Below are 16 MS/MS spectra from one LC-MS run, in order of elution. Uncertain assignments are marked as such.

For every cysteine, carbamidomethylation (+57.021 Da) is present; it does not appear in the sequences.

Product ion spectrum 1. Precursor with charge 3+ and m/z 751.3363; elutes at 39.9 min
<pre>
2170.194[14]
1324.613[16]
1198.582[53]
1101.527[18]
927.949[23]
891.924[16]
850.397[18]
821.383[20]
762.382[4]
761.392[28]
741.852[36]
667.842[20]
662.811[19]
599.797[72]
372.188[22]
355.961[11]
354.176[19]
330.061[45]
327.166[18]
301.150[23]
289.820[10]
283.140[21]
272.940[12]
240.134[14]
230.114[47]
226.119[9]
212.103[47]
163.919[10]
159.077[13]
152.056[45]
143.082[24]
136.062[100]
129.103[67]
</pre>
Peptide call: AASAAAASAASGS[+79.9663]PGPGEGSAGGEKR, probability 85%
Precursor mass error: +0.2 ppm
Bond coverage: 7 of 25
Peptide ends: one end was not made by the enzyme
Matched peaks: {"y8+": 761.39, "y12+": 1101.53, "y13+": 1198.58, "y13++": 599.80, "b2+": 143.08, "b3+": 230.11, "b4+": 301.15, "b5+": 372.19, "y15-H3PO4+": 1324.61, "y15-H3PO4++": 662.81, "y17-H3PO4++": 741.85, "y21-H3PO4++": 891.92, "b3-H2O+": 212.10, "b4-H2O+": 283.14, "b5-H2O+": 354.18, "internal AS": 159.08}

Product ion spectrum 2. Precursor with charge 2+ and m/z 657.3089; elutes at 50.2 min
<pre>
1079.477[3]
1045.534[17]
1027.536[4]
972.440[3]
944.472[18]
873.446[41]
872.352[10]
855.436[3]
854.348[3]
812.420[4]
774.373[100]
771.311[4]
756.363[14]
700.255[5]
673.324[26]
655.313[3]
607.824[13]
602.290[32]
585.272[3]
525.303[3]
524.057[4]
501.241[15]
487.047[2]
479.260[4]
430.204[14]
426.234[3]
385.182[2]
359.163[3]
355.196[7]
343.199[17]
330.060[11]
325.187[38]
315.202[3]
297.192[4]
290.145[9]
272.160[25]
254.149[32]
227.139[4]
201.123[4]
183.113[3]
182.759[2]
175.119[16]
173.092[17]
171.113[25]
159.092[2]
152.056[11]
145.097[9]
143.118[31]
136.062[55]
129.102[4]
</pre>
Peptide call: AVTAVTATAAS[+79.9663]DR, probability 99%
Precursor mass error: +0.6 ppm
Bond coverage: 8 of 12
Peptide ends: one end was not made by the enzyme
Matched peaks: {"y1+": 175.12, "y2+": 290.15, "y6+": 700.26, "y7+": 771.31, "y8+": 872.35, "b2+": 171.11, "b3+": 272.16, "b4+": 343.20, "y3-H3PO4+": 359.16, "y4-H3PO4+": 430.20, "y5-H3PO4+": 501.24, "y6-H3PO4+": 602.29, "y7-H3PO4+": 673.32, "y8-H3PO4+": 774.37, "y8-H2O+": 854.35, "y9-H3PO4+": 873.45, "y10-H3PO4+": 944.47, "y11-H3PO4+": 1045.53, "b3-H2O+": 254.15, "b4-H2O+": 325.19, "b6-H2O+": 525.30, "a2+": 143.12, "a4+": 315.20, "internal TA-CO": 145.10, "internal TA": 173.09, "internal VT-H2O": 183.11, "internal VT": 201.12}

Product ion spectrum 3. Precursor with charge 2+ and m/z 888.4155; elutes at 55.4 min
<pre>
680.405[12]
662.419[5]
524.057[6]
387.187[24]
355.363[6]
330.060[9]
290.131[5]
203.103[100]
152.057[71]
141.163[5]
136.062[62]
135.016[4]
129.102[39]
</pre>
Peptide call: LKPGGVGAPSSSS[+79.9663]PSPSPS, probability 30%; LKPGGVGAPSSSSPS[+79.9663]PSPS, probability 5%; LKPGGVGAPSSS[+79.9663]SPSPSPS, probability 5%; LKPGGVGAPS[+79.9663]SSSPSPSPS, probability 5%
The fragments leave the site open.
Matched peaks, taking the likeliest candidate: {"y2+": 203.10, "y3+": 290.13, "y4+": 387.19, "b8+": 680.41}

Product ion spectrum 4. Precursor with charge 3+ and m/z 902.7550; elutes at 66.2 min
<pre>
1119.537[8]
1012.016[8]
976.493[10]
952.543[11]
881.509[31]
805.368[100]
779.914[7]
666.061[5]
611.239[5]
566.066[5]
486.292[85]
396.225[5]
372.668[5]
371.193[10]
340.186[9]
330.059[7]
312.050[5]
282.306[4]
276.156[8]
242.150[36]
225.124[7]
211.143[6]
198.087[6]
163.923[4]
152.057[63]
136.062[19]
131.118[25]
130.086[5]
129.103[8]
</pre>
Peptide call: LQESQAGS[+79.9663]DTDVEEGKAPQAVPLEK, probability 55%; LQESQAGSDT[+79.9663]DVEEGKAPQAVPLEK, probability 25%; LQES[+79.9663]QAGSDTDVEEGKAPQAVPLEK, probability 10%
The fragments leave the site open.
Matched peaks, taking the likeliest candidate: {"y2+": 276.16, "y4+": 486.29, "y8+": 881.51, "y9+": 952.54, "b2+": 242.15, "b3+": 371.19, "y1-H2O+": 129.10, "y1-NH3+": 130.09, "y19-H3PO4++": 976.49, "y22-H3PO4++": 1119.54, "b2-NH3+": 225.12, "internal PL": 211.14, "internal PLE": 340.19, "internal PQAV": 396.23}

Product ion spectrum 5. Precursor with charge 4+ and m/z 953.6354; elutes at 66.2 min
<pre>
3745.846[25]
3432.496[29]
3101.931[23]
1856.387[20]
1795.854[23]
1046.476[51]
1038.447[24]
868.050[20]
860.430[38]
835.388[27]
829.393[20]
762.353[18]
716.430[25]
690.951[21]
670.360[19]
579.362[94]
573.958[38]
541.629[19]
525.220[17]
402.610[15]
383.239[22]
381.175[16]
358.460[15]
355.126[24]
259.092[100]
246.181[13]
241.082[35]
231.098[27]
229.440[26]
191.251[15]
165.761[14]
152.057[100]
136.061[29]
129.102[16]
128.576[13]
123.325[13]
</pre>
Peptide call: EELNGAMEHTNSNES[+79.9663]DSS[+79.9663]PGRS[+79.9663]PMQAVHPVHVK, probability 15%; EELNGAMEHTNS[+79.9663]NESDSS[+79.9663]PGRS[+79.9663]PMQAVHPVHVK, probability 15%; EELNGAMEHT[+79.9663]NSNESDSS[+79.9663]PGRS[+79.9663]PMQAVHPVHVK, probability 10%; EELNGAMEHTNSNESDS[+79.9663]S[+79.9663]PGRS[+79.9663]PMQAVHPVHVK, probability 5%
The fragments leave the site open.
Matched peaks, taking the likeliest candidate: {"y2+": 246.18, "y3+": 383.24, "y5+": 579.36, "y6+": 716.43, "y15++": 860.43, "y15+++": 573.96, "b2+": 259.09, "y1-H2O+": 129.10, "b2-H2O+": 241.08, "a2+": 231.10}

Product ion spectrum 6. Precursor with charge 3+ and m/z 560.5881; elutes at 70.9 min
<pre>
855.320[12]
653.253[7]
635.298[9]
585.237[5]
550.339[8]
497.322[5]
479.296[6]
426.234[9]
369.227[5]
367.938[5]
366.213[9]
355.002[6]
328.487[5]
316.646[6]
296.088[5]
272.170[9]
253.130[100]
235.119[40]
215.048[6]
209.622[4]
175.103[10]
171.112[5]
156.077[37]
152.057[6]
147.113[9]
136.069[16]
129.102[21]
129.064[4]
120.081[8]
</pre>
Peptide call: KDS[+79.9663]LESDSSTAIIPH, probability 90%; KDSLES[+79.9663]DSSTAIIPH, probability 5%
The fragments leave the site open.
Precursor mass error: -1.6 ppm
Bond coverage: 7 of 14
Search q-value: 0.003
Peptide ends: one end was not made by the enzyme
Matched peaks, taking the likeliest candidate: {"y1+": 156.08, "y2+": 253.13, "y3+": 366.21, "y4+": 479.30, "y5+": 550.34, "b5+": 653.25, "b7+": 855.32, "y2-H2O+": 235.12, "b4-H3PO4+": 426.23}

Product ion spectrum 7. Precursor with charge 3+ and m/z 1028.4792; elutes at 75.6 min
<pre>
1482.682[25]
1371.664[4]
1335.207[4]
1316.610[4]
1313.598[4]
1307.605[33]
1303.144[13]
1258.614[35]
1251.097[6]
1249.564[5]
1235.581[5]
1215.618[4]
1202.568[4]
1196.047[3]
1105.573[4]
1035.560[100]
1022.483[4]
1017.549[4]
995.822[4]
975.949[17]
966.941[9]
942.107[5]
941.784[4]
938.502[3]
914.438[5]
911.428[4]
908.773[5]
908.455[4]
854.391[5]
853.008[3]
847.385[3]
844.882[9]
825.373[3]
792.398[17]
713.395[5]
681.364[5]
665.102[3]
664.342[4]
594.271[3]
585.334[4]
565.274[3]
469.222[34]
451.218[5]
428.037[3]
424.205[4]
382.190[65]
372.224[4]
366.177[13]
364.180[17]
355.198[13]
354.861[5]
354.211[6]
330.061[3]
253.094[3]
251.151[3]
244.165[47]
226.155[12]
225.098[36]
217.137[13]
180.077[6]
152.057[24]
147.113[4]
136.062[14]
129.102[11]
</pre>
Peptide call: MIHSPQMSQFQSLTHQS[+79.9663]PPQQNVQPK, probability 98%
Precursor mass error: +0.1 ppm
Bond coverage: 12 of 25
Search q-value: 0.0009
Peptide ends: one end was not made by the enzyme
Matched peaks: {"y1+": 147.11, "y2+": 244.17, "y3+": 372.22, "y5+": 585.33, "y6+": 713.40, "y8+": 938.50, "y9+": 1035.56, "y17++": 1022.48, "b3+": 382.19, "b4+": 469.22, "b7+": 825.37, "b10++": 594.27, "y1-H2O+": 129.10, "y2-H2O+": 226.16, "y3-H2O+": 354.21, "y3-NH3+": 355.20, "y11-NH3+": 1313.60, "b3-H2O+": 364.18, "b17-H3PO4++": 975.95, "a2+": 217.14, "prec-H3PO4+++": 995.82, "internal HS": 225.10, "internal IH": 251.15, "internal PPQQN": 565.27, "internal PPQQNV": 664.34}

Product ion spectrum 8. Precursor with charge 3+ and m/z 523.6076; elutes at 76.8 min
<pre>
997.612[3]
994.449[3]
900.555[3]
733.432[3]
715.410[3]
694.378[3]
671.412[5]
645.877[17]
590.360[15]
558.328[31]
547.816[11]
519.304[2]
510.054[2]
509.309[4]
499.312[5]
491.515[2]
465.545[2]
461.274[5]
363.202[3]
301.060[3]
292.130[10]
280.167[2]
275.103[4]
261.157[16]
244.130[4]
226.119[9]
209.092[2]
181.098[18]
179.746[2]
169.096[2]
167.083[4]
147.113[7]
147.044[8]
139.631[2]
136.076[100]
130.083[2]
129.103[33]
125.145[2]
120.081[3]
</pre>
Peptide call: YQLS[+79.9663]PTKLPSINK, probability 99%
Precursor mass error: -0.1 ppm
Bond coverage: 8 of 12
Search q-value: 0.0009
Peptide ends: one end was not made by the enzyme
Matched peaks: {"y1+": 147.11, "y2+": 261.16, "y4+": 461.27, "y5+": 558.33, "y6+": 671.41, "y8+": 900.56, "y9+": 997.61, "y9++": 499.31, "b2+": 292.13, "y1-H2O+": 129.10, "y2-NH3+": 244.13, "y11-H3PO4++": 590.36, "y12-H2O++": 694.38, "b2-NH3+": 275.10, "immonium Y": 136.08}

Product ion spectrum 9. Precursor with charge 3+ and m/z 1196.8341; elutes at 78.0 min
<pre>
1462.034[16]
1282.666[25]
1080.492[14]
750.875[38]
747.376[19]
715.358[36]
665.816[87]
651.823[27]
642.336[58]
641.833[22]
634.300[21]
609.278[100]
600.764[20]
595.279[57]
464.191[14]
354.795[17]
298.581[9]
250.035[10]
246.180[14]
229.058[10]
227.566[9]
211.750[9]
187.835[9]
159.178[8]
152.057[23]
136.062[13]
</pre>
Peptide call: EVSHAGASMSSASSDTGMSPSSSS[+79.9663]PPQNVLAVECR via the M+1 peak, probability 15%; EVSHAGASMSSASSDTGMS[+79.9663]PSSSSPPQNVLAVECR via the M+1 peak, probability 10%
The fragments leave the site open.
Matched peaks, taking the likeliest candidate: {"y3+": 464.19, "y5+": 634.30, "y6+": 747.38, "y11+": 1282.67, "y11++": 641.83, "y11++ isotope": 642.34}

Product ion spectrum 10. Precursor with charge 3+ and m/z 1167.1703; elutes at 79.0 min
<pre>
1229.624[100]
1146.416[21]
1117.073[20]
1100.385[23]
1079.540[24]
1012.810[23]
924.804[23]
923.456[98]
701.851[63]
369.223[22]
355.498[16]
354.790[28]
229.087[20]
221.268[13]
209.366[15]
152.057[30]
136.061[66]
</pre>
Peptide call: GTEPS[+79.9663]PGGT[+79.9663]PQPSRPVS[+79.9663]PAGPPEGVPEEAQPPR, probability 35%; GT[+79.9663]EPS[+79.9663]PGGTPQPSRPVS[+79.9663]PAGPPEGVPEEAQPPR, probability 10%; GTEPS[+79.9663]PGGT[+79.9663]PQPS[+79.9663]RPVSPAGPPEGVPEEAQPPR, probability 5%
The fragments leave the site open.
Matched peaks, taking the likeliest candidate: {"y3+": 369.22, "y8+": 923.46, "y10+": 1079.54, "y13++": 701.85, "y22-H3PO4++": 1117.07, "y24-H3PO4++": 1229.62}

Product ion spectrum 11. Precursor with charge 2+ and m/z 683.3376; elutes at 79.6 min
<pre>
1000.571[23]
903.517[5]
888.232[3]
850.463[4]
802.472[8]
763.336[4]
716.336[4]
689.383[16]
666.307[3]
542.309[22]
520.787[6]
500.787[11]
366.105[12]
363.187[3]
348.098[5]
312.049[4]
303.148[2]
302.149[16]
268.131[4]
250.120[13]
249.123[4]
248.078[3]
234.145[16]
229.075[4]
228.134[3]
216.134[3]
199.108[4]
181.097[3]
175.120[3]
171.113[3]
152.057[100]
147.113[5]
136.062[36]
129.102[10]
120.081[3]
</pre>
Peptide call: PST[+79.9663]PTINVLESK, probability 80%; PS[+79.9663]TPTINVLESK, probability 20%
The fragments leave the site open.
Matched peaks, taking the likeliest candidate: {"y1+": 147.11, "y2+": 234.15, "y3+": 363.19, "y6+": 689.38, "y7+": 802.47, "y8+": 903.52, "y9+": 1000.57, "y9++": 500.79, "b3+": 366.11, "y1-H2O+": 129.10, "y2-H2O+": 216.13, "y10-H3PO4++": 542.31, "b3-H3PO4+": 268.13, "b3-H2O+": 348.10}

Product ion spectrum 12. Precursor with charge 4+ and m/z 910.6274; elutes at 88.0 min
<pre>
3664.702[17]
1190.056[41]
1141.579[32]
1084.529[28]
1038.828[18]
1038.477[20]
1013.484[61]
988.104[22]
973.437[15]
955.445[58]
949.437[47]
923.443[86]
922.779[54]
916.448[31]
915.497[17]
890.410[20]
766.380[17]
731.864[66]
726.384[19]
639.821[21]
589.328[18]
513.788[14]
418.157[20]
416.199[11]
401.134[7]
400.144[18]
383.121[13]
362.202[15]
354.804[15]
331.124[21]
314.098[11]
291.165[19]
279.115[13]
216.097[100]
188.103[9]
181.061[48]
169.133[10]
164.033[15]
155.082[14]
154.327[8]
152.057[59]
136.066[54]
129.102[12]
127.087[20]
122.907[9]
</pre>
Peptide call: SQDSYPVS[+79.9663]PRPFSS[+79.9663]PSMS[+79.9663]PSHGMNIHNLASGK, probability 40%; SQDSYPVS[+79.9663]PRPFS[+79.9663]SPSMS[+79.9663]PSHGMNIHNLASGK, probability 10%; SQDSYPVSPRPFS[+79.9663]S[+79.9663]PSMS[+79.9663]PSHGMNIHNLASGK, probability 10%; SQDSYPVS[+79.9663]PRPFSSPS[+79.9663]MS[+79.9663]PSHGMNIHNLASGK, probability 10%
The fragments leave the site open.
Matched peaks, taking the likeliest candidate: {"y3+": 291.17, "y4+": 362.20, "y6+": 589.33, "y7+": 726.38, "y11+": 1141.58, "y12++": 639.82, "y14++": 731.86, "b2+": 216.10, "b3+": 331.12, "b4+": 418.16, "y1-H2O+": 129.10, "y15-H3PO4++": 766.38, "b3-NH3+": 314.10, "b4-H2O+": 400.14, "b4-NH3+": 401.13, "a2+": 188.10}

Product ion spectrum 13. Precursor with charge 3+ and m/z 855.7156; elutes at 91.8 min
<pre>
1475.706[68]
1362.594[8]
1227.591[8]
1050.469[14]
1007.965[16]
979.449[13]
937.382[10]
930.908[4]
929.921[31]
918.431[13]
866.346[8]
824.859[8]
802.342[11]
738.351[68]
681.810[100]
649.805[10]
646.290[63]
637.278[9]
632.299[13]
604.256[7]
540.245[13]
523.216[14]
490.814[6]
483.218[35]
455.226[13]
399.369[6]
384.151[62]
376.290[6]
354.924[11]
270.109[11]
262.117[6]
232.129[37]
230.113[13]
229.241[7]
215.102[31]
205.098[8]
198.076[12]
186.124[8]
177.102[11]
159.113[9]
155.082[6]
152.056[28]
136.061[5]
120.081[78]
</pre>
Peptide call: unassigned

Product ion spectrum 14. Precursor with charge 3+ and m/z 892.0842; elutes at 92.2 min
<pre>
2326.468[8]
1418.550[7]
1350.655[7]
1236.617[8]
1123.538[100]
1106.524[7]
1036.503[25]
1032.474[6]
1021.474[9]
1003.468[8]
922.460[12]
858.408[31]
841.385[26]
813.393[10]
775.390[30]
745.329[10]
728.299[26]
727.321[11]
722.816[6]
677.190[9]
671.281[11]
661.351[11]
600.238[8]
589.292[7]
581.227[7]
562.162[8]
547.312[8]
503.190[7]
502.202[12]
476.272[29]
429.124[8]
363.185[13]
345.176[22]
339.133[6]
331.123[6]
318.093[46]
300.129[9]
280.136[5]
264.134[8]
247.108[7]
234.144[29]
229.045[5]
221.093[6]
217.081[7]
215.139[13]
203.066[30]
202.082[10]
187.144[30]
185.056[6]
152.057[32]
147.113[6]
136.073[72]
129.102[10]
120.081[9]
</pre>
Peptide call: QYNNPAGLYSSENISNFNNALESK, probability 99%
Precursor mass error: +0.0 ppm
Bond coverage: 15 of 23
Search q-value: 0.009
Peptide ends: one end was not made by the enzyme
Matched peaks: {"y1+": 147.11, "y2+": 234.14, "y3+": 363.19, "y4+": 476.27, "y5+": 547.31, "y6+": 661.35, "y7+": 775.39, "y8+": 922.46, "y9+": 1036.50, "y10+": 1123.54, "y11+": 1236.62, "y12+": 1350.66, "b7+": 745.33, "b8+": 858.41, "b9+": 1021.47, "y1-H2O+": 129.10, "y3-H2O+": 345.18, "y10-NH3+": 1106.52, "b4-H2O+": 502.20, "b4-NH3+": 503.19, "b5-NH3+": 600.24, "b6-NH3+": 671.28, "b7-H2O+": 727.32, "b7-NH3+": 728.30, "b8-NH3+": 841.39, "b9-H2O+": 1003.47, "a2+": 264.13, "internal SN": 202.08, "internal SE": 217.08, "internal NNA": 300.13, "internal SEN": 331.12, "internal PAGLYS": 589.29, "immonium F": 120.08}

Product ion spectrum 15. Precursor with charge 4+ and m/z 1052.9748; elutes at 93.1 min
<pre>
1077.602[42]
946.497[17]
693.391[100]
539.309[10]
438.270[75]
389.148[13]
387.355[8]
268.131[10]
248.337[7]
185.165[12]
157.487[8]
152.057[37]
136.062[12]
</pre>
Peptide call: VLPS[+79.9663]ISLS[+79.9663]PGPQPPKS[+79.9663]PGPHSEEEDEAEPSTVPGTPPPK, probability 15%; VLPSIS[+79.9663]LS[+79.9663]PGPQPPKS[+79.9663]PGPHSEEEDEAEPSTVPGTPPPK, probability 10%; VLPSISLS[+79.9663]PGPQPPKS[+79.9663]PGPHS[+79.9663]EEEDEAEPSTVPGTPPPK, probability 10%
The fragments leave the site open.
Matched peaks, taking the likeliest candidate: {"y4+": 438.27, "y5+": 539.31, "y7+": 693.39, "y11+": 1077.60, "a2+": 185.17}

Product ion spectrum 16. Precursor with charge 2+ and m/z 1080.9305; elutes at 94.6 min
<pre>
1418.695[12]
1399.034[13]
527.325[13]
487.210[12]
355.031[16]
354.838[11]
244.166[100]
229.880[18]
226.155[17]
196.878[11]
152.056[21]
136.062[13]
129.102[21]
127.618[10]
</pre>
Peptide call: KVVEAVNS[+79.9663]DS[+79.9663]DS[+79.9663]EFGIPK, probability 50%
Matched peaks: {"y2+": 244.17, "b5+": 527.33, "y1-H2O+": 129.10, "y2-H2O+": 226.16}

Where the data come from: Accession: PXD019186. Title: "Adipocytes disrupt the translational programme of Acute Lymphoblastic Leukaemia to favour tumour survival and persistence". Sample source (organism): Homo sapiens. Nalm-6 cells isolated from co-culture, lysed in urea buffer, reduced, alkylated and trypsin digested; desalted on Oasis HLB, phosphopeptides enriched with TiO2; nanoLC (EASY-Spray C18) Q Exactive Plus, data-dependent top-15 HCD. Experimental condition: strain: Nalm-6; material: leukaemia cells isolated from co-culture; health: acute lymphoblastic leukaemia; medium: RPMI 1640 with 10% FBS; extract: phosphopeptides (TiO2 enrichment). The enzyme used for digestion was trypsin.